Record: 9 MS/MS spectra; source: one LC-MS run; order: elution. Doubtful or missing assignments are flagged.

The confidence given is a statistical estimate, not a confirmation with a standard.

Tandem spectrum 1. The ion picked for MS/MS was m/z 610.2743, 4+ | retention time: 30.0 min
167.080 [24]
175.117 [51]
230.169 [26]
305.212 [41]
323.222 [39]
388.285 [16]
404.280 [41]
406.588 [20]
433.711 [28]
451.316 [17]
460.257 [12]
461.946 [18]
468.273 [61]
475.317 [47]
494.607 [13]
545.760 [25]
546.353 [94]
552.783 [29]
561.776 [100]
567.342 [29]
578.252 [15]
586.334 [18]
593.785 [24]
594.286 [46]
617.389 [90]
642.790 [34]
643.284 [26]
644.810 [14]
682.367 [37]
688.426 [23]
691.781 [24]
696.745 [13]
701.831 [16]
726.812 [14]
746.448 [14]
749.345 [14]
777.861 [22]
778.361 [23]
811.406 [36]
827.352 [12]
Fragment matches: {"175.117": "y1", "305.212": "intact tag", "404.280": "b1", "433.711": "y7^2", "460.257": "y3", "475.317": "b2", "546.353": "b3", "593.785": "y11-H3PO4^2", "594.286": "y11-H3PO4^2+i", "617.389": "b4", "688.426": "b5"}
Putative peptide: (+304.21)-VAAAAGSGPS(+79.97)PPGS(+79.97)PGHDRER as its M+1 isotope
P(correct): 0.55
Next best: (+304.21)-VAAAAGS(+79.97)GPSPPGS(+79.97)PGHDRER as its M+1 isotope 0.30
Taxon: Homo sapiens

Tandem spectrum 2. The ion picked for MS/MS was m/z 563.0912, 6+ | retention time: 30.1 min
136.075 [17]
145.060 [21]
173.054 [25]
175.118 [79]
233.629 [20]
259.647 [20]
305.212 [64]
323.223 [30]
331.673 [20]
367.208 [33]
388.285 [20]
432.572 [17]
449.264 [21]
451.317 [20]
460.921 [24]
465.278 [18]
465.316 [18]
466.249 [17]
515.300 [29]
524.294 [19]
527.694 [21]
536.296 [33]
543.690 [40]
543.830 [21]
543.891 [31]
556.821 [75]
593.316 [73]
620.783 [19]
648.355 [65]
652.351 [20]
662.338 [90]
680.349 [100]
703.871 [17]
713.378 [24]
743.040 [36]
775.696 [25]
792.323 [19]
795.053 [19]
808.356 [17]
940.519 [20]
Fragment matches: {"136.075": "imm. Y", "145.060": "internal-GS", "175.118": "y1", "305.212": "intact tag", "449.264": "b2", "515.300": "y4", "536.296": "b3", "556.821": "y9^2", "593.316": "b4", "648.355": "y11-H3PO4^2", "652.351": "a5", "662.338": "b5-H2O", "680.349": "b5", "808.356": "y20^3"}
Putative peptide: (+304.21)-SGSGSVGNGSSRYS(+79.97)PSQNS(+79.97)PIHHIPSRR as its M+1 isotope
P(correct): 0.30
Next best: (+304.21)-SGSGSVGNGS(+79.97)SRYSPSQNS(+79.97)PIHHIPSRR as its M+1 isotope 0.15; (+304.21)-SGSGSVGNGSS(+79.97)RYSPSQNS(+79.97)PIHHIPSRR as its M+1 isotope 0.15; (+304.21)-SGSGSVGNGSSRYSPS(+79.97)QNS(+79.97)PIHHIPSRR as its M+1 isotope 0.10

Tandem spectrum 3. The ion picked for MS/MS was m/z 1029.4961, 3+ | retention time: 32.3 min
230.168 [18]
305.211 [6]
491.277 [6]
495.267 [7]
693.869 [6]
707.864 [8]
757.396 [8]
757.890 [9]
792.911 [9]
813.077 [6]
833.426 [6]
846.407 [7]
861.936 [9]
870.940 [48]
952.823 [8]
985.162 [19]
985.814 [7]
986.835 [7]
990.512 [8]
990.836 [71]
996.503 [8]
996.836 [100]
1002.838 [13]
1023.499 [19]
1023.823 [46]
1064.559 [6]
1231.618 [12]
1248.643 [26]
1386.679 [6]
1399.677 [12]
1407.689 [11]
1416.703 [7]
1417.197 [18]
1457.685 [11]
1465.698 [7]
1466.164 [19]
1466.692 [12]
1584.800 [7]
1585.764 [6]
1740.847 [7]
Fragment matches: {"305.211": "intact tag", "491.277": "b2", "495.267": "b7^2", "707.864": "b12^2", "757.396": "b13^2", "792.911": "b14^2", "833.426": "b6", "870.940": "b16-H3PO4^2", "996.836": "precursor-H3PO4^3", "1023.499": "precursor-H2O^3", "1023.823": "precursor-NH3^3", "1064.559": "y7", "1231.618": "y9-NH3", "1248.643": "y9", "1584.800": "b14"}
Putative peptide: (+304.21)-GEAAAERPGEAAVASS(+79.97)PSK(+304.21)ANGQEN
P(correct): 0.85
PTMs: a TMTpro tag on the N-terminus, phosphorylation on S16 and a TMTpro tag on K19
Bond coverage: 8 of 24
Taxon: Homo sapiens

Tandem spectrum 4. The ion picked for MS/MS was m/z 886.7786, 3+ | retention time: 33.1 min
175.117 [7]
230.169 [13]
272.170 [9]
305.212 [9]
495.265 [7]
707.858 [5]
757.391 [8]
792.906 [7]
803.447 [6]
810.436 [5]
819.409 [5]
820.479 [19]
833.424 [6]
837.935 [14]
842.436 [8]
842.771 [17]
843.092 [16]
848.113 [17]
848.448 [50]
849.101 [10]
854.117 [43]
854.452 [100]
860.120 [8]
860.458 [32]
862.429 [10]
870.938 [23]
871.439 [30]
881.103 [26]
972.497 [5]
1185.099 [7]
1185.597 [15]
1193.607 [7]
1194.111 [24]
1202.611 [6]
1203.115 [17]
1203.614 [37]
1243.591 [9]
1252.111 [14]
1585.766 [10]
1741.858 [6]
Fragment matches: {"305.212": "intact tag", "495.265": "b7^2", "707.858": "b12^2", "757.391": "b13^2", "792.906": "b14^2", "803.447": "y5-NH3", "820.479": "y5", "833.424": "b6", "854.117": "precursor-H3PO4^3", "854.452": "precursor-H3PO4^3+i", "870.938": "b16-H3PO4^2", "871.439": "b16-H3PO4^2+i", "881.103": "precursor-NH3^3", "972.497": "b7-NH3"}
Putative peptide: (+304.21)-GEAAAERPGEAAVASS(+79.97)PSK(+304.21)AN
P(correct): 0.80
Next best: (+304.21)-GEAAAERPGEAAVAS(+79.97)SPSK(+304.21)AN 0.10
Taxon: Homo sapiens

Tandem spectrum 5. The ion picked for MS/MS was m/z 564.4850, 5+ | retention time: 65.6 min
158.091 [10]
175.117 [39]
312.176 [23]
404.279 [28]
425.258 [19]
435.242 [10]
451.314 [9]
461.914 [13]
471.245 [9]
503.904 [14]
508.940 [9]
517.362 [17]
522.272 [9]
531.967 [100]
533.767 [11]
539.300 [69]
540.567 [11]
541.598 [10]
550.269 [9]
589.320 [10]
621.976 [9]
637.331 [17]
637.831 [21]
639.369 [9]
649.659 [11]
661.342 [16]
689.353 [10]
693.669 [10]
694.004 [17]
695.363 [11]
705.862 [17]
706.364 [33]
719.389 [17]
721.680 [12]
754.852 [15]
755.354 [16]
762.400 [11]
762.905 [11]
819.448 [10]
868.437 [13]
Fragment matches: {"158.091": "y1-NH3", "175.117": "y1", "312.176": "y2", "404.279": "b1", "425.258": "y3", "517.362": "b2", "522.272": "y4-NH3", "533.767": "y9-NH3^2", "539.300": "y4", "637.331": "b9-H3PO4^2", "637.831": "b9-H3PO4^2+i", "693.669": "b15^3", "694.004": "b15^3+i", "705.862": "b10-H3PO4^2", "706.364": "b10-H3PO4^2+i", "754.852": "b10^2", "755.354": "b10^2+i", "762.400": "b11-H3PO4^2", "762.905": "b11-H3PO4^2+i"}
Putative peptide: (+304.21)-VLAT(+79.97)EDRSDHLIQTDTVNLHR as its M+1 isotope
P(correct): 0.50
Next best: (+304.21)-VLATEDRS(+79.97)DHLIQTDTVNLHR as its M+1 isotope 0.45
Taxon: Homo sapiens

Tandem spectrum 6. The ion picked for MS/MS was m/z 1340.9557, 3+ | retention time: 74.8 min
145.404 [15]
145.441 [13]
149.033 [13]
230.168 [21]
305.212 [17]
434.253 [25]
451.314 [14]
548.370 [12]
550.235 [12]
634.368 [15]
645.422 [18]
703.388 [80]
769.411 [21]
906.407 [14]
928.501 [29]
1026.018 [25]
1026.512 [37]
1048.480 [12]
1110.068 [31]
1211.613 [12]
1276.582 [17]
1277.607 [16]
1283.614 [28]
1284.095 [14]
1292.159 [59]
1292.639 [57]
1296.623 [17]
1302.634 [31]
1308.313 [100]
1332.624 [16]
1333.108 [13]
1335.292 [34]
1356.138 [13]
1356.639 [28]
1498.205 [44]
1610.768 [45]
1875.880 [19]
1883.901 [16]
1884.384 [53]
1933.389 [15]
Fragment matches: {"305.212": "intact tag", "434.253": "b1", "550.235": "y4", "634.368": "b3", "703.388": "b4-H3PO4", "906.407": "y7", "928.501": "b6-H3PO4", "1026.018": "y16^2", "1026.512": "y16^2+i", "1048.480": "y9", "1110.068": "y18^2", "1211.613": "b9-H3PO4", "1276.582": "y11", "1356.138": "y23^2", "1356.639": "y23^2+i"}
Putative peptide: (+304.21)-ESIS(+79.97)PQPADSAC(+57.02)SSPAPSTGK(+304.21)VEAALNENTC(+57.02)R as its M+1 isotope
P(correct): 0.90
PTMs: a TMTpro tag on the N-terminus, phosphorylation on S4, carbamidomethylation on C12, a TMTpro tag on K21 and carbamidomethylation on C31
Bond coverage: 9 of 31

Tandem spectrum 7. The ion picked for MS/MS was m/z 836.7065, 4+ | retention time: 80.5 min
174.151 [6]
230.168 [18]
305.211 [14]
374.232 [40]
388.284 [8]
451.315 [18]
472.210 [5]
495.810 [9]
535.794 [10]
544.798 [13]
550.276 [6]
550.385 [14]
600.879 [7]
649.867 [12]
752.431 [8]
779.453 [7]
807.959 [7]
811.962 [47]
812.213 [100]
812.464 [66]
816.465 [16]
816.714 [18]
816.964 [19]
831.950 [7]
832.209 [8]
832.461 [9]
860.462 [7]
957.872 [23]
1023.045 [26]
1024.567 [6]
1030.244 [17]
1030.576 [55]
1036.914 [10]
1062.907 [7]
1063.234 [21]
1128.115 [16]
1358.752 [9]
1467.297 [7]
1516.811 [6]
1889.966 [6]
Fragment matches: {"305.211": "intact tag", "451.315": "y1", "472.210": "b1", "495.810": "b4-H3PO4^2", "535.794": "b4-H2O^2", "544.798": "b4^2", "550.385": "y2", "600.879": "b6-H3PO4^2", "649.867": "b6^2", "752.431": "y7^2", "779.453": "y4", "811.962": "precursor-H3PO4^4", "812.213": "precursor-H3PO4^4+i", "812.464": "precursor-H3PO4^4+2i", "831.950": "precursor-H2O^4", "832.209": "precursor-NH3^4", "832.461": "precursor-NH3^4+i", "860.462": "y9^2", "957.872": "y17^3", "1023.045": "y12^2", "1128.115": "y14^2"}
Putative peptide: (+304.21)-S(+79.97)PSK(+304.21)PLPEVTDEYK(+304.21)NDVK(+304.21) as its M+1 isotope
P(correct): 0.90
PTMs: a TMTpro tag on the N-terminus, phosphorylation on S1, a TMTpro tag on K4, a TMTpro tag on K14 and a TMTpro tag on K18
Bond coverage: 8 of 17

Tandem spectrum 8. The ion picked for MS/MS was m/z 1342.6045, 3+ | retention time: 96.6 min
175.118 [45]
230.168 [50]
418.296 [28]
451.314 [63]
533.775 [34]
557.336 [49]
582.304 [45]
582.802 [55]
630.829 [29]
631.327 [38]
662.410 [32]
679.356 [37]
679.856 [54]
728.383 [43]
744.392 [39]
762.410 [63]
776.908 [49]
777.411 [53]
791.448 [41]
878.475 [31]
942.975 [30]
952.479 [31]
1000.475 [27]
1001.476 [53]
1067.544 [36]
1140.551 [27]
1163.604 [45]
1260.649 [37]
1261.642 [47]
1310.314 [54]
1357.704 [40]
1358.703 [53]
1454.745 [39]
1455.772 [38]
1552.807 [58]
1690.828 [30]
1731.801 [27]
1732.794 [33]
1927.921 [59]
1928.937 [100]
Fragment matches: {"175.118": "y1", "533.775": "y10^2", "557.336": "y5", "582.304": "y11^2", "582.802": "y11^2+i", "630.829": "y12^2", "631.327": "y12^2+i", "679.356": "y13^2", "679.856": "y13^2+i", "791.448": "b5", "878.475": "b6", "952.479": "y9-NH3", "1000.475": "y19^2", "1163.604": "y11", "1260.649": "y12", "1261.642": "y12+i", "1357.704": "y13", "1358.703": "y13+i", "1454.745": "y14", "1731.801": "b14", "1732.794": "b14+i", "1927.921": "b16-H3PO4", "1928.937": "b16-H3PO4+i"}
Putative peptide: (+304.21)-TLGSQSFNTSDSAMLT(+79.97)PPSS(+79.97)PPPPPPPGEEPATLR as its M+1 isotope
P(correct): 0.45
Next best: (+304.21)-TLGSQSFNTS(+79.97)DSAMLTPPSS(+79.97)PPPPPPPGEEPATLR as its M+1 isotope 0.10; (+304.21)-TLGSQSFNTSDSAMLT(+79.97)PPS(+79.97)SPPPPPPPGEEPATLR as its M+1 isotope 0.10; (+304.21)-TLGSQSFNTSDS(+79.97)AMLTPPSS(+79.97)PPPPPPPGEEPATLR as its M+1 isotope 0.05

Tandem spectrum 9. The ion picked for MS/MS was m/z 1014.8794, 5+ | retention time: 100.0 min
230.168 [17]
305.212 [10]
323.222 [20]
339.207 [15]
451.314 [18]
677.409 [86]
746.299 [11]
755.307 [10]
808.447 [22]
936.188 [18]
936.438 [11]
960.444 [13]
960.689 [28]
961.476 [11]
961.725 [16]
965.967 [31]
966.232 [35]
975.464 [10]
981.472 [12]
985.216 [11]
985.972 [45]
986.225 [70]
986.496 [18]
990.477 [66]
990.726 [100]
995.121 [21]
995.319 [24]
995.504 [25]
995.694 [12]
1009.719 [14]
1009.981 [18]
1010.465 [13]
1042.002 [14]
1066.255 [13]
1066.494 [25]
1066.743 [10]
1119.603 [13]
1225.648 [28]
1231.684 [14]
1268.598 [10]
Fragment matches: {"305.212": "intact tag", "339.207": "y3^2", "451.314": "y1", "677.409": "y3", "808.447": "y4", "1231.684": "y8"}
Putative peptide: (+304.21)-ANTS(+79.97)GDFEK(+304.21)DDDAYK(+304.21)TEDSDDIHFEPVVQMPEK(+304.21) as its M+1 isotope
P(correct): 0.20
Next best: (+304.21)-ANT(+79.97)SGDFEK(+304.21)DDDAYK(+304.21)TEDSDDIHFEPVVQMPEK(+304.21) as its M+1 isotope 0.15; (+304.21)-AN(+0.98)T(+79.97)SGDFEK(+304.21)DDDAYK(+304.21)TEDSDDIHFEPVVQMPEK(+304.21) 0.15

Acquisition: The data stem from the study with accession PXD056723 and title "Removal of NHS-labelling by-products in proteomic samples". Species listed for the study: Homo sapiens and Bos taurus. Experimental condition: strain: Expi293; material: cell line tryptic peptides; treatment: pooled quench conditions; extract: phosphopeptide enriched (Zr IMAC); pooled channels: Tris, hydroxylamine, methylamine quench. The peptides result from digestion with trypsin. Setup: Orbitrap Ascend, HCD.